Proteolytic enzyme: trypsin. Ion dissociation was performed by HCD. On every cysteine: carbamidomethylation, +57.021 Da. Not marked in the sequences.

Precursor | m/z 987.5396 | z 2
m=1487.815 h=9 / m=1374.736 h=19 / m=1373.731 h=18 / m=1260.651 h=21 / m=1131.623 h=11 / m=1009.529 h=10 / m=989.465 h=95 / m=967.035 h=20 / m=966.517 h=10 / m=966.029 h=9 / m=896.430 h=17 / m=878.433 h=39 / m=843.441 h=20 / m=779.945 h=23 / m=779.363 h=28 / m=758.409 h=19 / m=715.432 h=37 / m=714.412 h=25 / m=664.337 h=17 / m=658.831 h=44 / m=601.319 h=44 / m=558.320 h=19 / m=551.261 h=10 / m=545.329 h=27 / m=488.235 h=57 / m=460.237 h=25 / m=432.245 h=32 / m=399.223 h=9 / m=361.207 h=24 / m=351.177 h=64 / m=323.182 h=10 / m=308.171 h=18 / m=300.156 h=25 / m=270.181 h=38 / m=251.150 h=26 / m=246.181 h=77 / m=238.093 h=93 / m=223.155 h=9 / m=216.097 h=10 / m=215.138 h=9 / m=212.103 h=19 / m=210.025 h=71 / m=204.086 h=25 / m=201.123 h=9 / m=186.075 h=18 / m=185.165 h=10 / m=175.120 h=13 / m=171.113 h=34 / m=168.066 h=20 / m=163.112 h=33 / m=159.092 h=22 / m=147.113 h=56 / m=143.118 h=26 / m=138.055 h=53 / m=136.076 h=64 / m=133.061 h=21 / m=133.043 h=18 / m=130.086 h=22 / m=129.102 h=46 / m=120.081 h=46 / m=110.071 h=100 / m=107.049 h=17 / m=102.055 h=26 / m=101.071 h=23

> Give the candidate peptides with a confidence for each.
#1 [Carbamyl]-GHLHLLETSIDGILADVK (confident)

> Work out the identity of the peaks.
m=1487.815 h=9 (unknown) / m=1374.736 h=19 (unknown) / m=1373.731 h=18 (unknown) / m=1260.651 h=21 (y12) / m=1131.623 h=11 (y11) / m=1009.529 h=10 (unknown) / m=989.465 h=95 (unknown) / m=967.035 h=20 (unknown) / m=966.517 h=10 (unknown) / m=966.029 h=9 (unknown) / m=896.430 h=17 (unknown) / m=878.433 h=39 (unknown) / m=843.441 h=20 (b7) / m=779.945 h=23 (unknown) / m=779.363 h=28 (unknown) / m=758.409 h=19 (unknown) / m=715.432 h=37 (y7) / m=714.412 h=25 (b6) / m=664.337 h=17 (unknown) / m=658.831 h=44 (b12(2+)) / m=601.319 h=44 (b5) / m=558.320 h=19 (unknown) / m=551.261 h=10 (unknown) / m=545.329 h=27 (y5) / m=488.235 h=57 (b4) / m=460.237 h=25 (a4) / m=432.245 h=32 (y4) / m=399.223 h=9 (int(IDGI)) / m=361.207 h=24 (y3) / m=351.177 h=64 (b3) / m=323.182 h=10 (a3) / m=308.171 h=18 (unknown) / m=300.156 h=25 (int(LAD)) / m=270.181 h=38 (unknown) / m=251.150 h=26 (int(HL)) / m=246.181 h=77 (y2) / m=238.093 h=93 (b2) / m=223.155 h=9 (int(HL-28)) / m=216.097 h=10 (unknown) / m=215.138 h=9 (unknown) / m=212.103 h=19 (unknown) / m=210.025 h=71 (unknown) / m=204.086 h=25 (unknown) / m=201.123 h=9 (int(SI)) / m=186.075 h=18 (unknown) / m=185.165 h=10 (unknown) / m=175.120 h=13 (unknown) / m=171.113 h=34 (int(GI)) / m=168.066 h=20 (unknown) / m=163.112 h=33 (unknown) / m=159.092 h=22 (unknown) / m=147.113 h=56 (y1) / m=143.118 h=26 (int(GI-28)) / m=138.055 h=53 (unknown) / m=136.076 h=64 (unknown) / m=133.061 h=21 (unknown) / m=133.043 h=18 (unknown) / m=130.086 h=22 (y1-17) / m=129.102 h=46 (y1-18) / m=120.081 h=46 (unknown) / m=110.071 h=100 (imm H) / m=107.049 h=17 (unknown) / m=102.055 h=26 (imm E) / m=101.071 h=23 (unknown)